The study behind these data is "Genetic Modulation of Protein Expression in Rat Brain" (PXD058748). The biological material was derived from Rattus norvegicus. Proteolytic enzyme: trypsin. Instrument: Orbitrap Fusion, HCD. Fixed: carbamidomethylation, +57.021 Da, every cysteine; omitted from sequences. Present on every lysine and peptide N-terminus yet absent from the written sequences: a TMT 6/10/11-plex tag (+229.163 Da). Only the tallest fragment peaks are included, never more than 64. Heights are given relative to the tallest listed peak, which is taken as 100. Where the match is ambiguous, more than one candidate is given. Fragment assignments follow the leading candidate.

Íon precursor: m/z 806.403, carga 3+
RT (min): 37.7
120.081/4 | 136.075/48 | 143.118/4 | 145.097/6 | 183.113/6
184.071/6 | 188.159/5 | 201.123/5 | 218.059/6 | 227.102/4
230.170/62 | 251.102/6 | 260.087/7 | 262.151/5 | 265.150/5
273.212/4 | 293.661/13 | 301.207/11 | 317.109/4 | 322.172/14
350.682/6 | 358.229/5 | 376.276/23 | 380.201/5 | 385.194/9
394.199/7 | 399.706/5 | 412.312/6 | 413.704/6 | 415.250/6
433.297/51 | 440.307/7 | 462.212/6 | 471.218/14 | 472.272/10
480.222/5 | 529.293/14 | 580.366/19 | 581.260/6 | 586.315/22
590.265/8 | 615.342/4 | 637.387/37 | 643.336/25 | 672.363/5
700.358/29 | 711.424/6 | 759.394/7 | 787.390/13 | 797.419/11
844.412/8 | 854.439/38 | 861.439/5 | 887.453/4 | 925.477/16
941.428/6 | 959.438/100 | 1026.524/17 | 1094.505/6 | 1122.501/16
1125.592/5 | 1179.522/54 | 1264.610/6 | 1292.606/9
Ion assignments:
376.28,y1
433.30,y2
580.37,y3
637.39,y4
797.42,y5
854.44,y6
925.48,y7
1026.52,y8
1125.59,y9
301.21,b1
358.23,b2
415.25,b3
472.27,b4
529.29,b5
586.32,b6
643.34,b7
700.36,b8
787.39,b9
844.41,b10
959.44,b11
1122.50,b12
1179.52,b13
1292.61,b14
941.43,b11-H2O
273.21,a1
615.34,a7
672.36,a8
759.39,a9
1094.51,a12
1264.61,a14
183.11,internal-VT-H2O
201.12,internal-VT
218.06,internal-GC
260.09,internal-SGD
317.11,internal-GSGD
120.08,imm F
136.08,imm Y
230.17,whole tag
Interpretation: AGGGGGGGSGDYGLVTAGCGFGK
Chance of being right: 99%
Modified residues: only the fixed ones | Cleavages seen: 22 of 22 | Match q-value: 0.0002 | Organism: Rattus norvegicus | Measured neutral mass: 2416.187 Da